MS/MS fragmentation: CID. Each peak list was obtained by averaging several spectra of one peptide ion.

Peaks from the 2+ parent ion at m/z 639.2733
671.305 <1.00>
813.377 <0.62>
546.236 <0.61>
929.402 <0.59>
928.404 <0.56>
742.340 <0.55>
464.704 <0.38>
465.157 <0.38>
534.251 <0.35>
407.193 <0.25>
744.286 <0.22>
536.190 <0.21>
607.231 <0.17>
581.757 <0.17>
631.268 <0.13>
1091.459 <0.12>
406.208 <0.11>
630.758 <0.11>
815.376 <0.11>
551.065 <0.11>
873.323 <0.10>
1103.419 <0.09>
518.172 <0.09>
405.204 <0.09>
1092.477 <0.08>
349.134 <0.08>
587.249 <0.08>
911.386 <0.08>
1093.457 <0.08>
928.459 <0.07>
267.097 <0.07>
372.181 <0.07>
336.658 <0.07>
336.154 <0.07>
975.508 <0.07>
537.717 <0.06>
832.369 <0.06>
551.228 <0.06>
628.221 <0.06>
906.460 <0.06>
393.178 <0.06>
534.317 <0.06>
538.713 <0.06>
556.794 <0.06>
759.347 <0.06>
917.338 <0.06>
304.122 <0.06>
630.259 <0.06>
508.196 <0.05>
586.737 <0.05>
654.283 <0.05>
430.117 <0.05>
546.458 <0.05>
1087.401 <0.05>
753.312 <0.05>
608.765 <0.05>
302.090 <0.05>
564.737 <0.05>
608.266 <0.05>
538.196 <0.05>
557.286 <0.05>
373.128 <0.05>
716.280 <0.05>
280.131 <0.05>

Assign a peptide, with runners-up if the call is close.
DAYDAAHETER
Estimated probability: 0.99

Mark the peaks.
y3+ at 405.204, y4+ at 534.251, y5+ at 671.305, y5++ at 336.154, y6+ at 742.340, y7+ at 813.377, y7++ at 407.193, y8+ at 928.404, y8++ at 464.704, y9+ at 1091.459, y9++ at 546.236, y10++ at 581.757, b4+ at 465.157, b5+ at 536.190, b6+ at 607.231, b7+ at 744.286, b8+ at 873.323, b10+ at 1103.419, y5-NH3+ at 654.283, y8-NH3+ at 911.386, y9-NH3++ at 537.717, a5+ at 508.196, parent-H2O++ at 630.259, parent-NH3++ at 630.758, parent-NH3++ iso1 at 631.268, y8+ iso1 at 929.402, y9+ iso1 at 1092.477